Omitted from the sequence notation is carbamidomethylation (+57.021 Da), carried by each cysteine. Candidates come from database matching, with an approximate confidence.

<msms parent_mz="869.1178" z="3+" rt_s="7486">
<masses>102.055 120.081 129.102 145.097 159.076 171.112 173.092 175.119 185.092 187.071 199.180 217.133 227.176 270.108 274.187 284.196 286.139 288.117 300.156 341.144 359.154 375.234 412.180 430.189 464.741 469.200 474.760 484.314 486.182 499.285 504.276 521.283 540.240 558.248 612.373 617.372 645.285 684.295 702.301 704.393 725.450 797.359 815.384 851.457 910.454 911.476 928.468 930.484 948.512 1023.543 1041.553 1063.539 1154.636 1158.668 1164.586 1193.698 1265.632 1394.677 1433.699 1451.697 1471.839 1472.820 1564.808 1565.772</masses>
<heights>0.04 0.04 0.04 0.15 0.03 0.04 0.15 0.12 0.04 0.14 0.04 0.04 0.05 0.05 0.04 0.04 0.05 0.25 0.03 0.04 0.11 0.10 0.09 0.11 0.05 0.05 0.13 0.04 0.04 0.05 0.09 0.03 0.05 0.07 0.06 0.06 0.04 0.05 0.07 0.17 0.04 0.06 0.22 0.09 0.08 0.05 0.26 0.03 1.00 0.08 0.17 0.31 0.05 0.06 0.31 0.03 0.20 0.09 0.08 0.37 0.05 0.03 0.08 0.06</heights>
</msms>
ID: TADAAGASGIILLGETTDPFSLETVR [fair] or TADAAGASGIILIGETTDPFSLETVR [speculative]
Leucine and isoleucine cannot be told apart here.
Peak labels (first sequence): y(8) 948.51, y(13) 1451.70, y(9) 1063.54, y(10) 1164.59, b(11) 928.47, b(3) 288.12, b(10) 815.38, y(11) 1265.63, b(12) 1041.55, y(6) 704.39, b(2) 173.09, a(2) 145.10, int AD 187.07, y(8)++ 474.76, y(1) 175.12, b(5) 430.19, b(4) 359.15, y(3) 375.23, y(12) 1394.68, y(4) 504.28, y(7) 851.46, b(5)-H2O 412.18, b(12)-H2O 1023.54, y(13)-H2O 1433.70, b(11)-H2O 910.45, b(7) 558.25, b(9) 702.30, b(13) 1154.64, b(6)-H2O 469.20, b(9)-H2O 684.30, b(3)-H2O 270.11, b(7)-H2O 540.24, int II 227.18, b(8) 645.29, int GII 284.20, imm(E) 102.06, b(4)-H2O 341.14, imm(F) 120.08, int GI 171.11, y(2) 274.19, int II-CO 199.18, int AS 159.08, int LGE 300.16

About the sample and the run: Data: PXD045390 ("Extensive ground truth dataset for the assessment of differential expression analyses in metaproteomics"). Cleaved with trypsin. Instrument and fragmentation method: Orbitrap Exploris 480, HCD.